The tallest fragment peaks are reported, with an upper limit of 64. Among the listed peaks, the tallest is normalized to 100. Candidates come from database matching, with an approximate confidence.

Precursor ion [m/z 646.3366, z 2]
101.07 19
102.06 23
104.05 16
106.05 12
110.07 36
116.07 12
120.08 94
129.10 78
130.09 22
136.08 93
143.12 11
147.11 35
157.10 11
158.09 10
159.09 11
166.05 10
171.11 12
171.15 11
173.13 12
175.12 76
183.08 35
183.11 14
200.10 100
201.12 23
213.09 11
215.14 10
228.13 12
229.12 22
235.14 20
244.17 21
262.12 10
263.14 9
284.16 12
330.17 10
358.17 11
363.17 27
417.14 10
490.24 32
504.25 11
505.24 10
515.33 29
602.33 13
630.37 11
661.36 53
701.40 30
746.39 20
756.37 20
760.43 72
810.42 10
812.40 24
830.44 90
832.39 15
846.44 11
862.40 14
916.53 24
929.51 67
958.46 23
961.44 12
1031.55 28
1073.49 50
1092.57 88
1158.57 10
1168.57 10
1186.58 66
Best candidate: AQYVEADLVQR, high, 99%
Mods: none | Calculated monoisotopic mass: 1290.6568 Da | Error: +1.4 ppm | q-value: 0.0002 | From protein: Immunodominant antigen (Tb10.6k15.0710, Q38A11) | Position in protein: 78-88 | Organism: Trypanosoma brucei | Neutral mass: 1290.659 Da | Order taken from the database: A1-Q2, A6-D7, L8-Q10
Identified fragments:
200.10,b2
136.08,imm. Y
830.44,y7
1092.57,y9
175.12,y1
929.51,y8
183.08,b2-17
701.40,y6
515.33,y4
363.17,b3
102.06,imm. E
101.07,imm. Q
158.09,y1-17

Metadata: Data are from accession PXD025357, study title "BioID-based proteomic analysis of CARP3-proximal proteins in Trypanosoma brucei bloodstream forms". Taxonomy: Trypanosoma brucei. The sample: material: cells; time: bloodstream form. The digest was prepared with trypsin. Spectra from Q Exactive. Processing: isotope clusters collapsed and converted to charge 1; other peaks left as measured.